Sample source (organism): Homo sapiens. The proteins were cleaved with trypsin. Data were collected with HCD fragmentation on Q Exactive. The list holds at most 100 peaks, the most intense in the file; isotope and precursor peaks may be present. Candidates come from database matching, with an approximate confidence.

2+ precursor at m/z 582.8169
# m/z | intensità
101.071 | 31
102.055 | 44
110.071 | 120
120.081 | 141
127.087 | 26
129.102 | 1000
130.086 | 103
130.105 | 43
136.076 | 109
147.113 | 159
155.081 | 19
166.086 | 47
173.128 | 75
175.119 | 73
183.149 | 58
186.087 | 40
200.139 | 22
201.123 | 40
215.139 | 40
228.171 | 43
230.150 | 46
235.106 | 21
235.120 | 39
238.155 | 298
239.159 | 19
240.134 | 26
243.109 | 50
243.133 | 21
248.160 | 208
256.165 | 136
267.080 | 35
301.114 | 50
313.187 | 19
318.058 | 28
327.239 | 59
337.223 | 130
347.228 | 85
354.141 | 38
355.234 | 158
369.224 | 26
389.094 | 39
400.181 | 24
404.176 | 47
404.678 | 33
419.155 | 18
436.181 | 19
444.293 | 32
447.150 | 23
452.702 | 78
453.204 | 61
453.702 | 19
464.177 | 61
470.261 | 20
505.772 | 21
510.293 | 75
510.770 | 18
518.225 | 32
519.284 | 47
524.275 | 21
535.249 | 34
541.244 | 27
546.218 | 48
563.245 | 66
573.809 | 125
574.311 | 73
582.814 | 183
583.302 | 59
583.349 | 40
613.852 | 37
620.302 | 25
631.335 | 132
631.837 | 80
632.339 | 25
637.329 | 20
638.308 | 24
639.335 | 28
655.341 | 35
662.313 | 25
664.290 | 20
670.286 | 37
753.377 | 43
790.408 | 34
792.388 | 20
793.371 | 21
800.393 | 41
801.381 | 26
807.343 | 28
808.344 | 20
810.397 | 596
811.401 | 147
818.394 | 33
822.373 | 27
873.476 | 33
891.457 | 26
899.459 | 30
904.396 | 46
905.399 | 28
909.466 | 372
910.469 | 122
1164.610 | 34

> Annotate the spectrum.
147.113 is y(1), 248.160 is y(2), 347.228 is y(3), 510.293 is y(4), 639.335 is y(5), 753.377 is y(6), 810.397 is y(7), 909.466 is y(8), 519.284 is y(9) 2+, 256.165 is b(2), 355.234 is b(3), 655.341 is b(6), 129.102 is y(1)-H2O, 130.086 is y(1)-NH3, 230.150 is y(2)-H2O, 792.388 is y(7)-H2O, 793.371 is y(7)-NH3, 891.457 is y(8)-H2O, 510.770 is y(9)-NH3 2+, 238.155 is b(2)-H2O, 337.223 is b(3)-H2O, 637.329 is b(6)-H2O, 638.308 is b(6)-NH3, 800.393 is b(7)-H2O, 801.381 is b(7)-NH3, 899.459 is b(8)-H2O, 228.171 is a(2), 327.239 is a(3), 573.809 is precursor-H2O 2+, 582.814 is precursor 2+, 173.128 is VT-CO internal, 201.123 is VT internal, 301.114 is GNE internal, 400.181 is VGNE internal, 464.177 is GNEY internal, 102.055 is E immonium, 136.076 is Y immonium, 130.105 is y(1)-H2O M+1, 239.159 is b(2)-H2O M+1, 574.311 is precursor-H2O 2+ M+1, 811.401 is y(7) M+1, 910.469 is y(8) M+1

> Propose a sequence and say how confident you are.
(fo)-VKVGNEYVTK, 85%

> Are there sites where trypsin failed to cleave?
1 in total, after K2.

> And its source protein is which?
Myosin-2 (MYH2, Q9UKX2), residues 407 to 416; number of other genes with the same peptide: 6.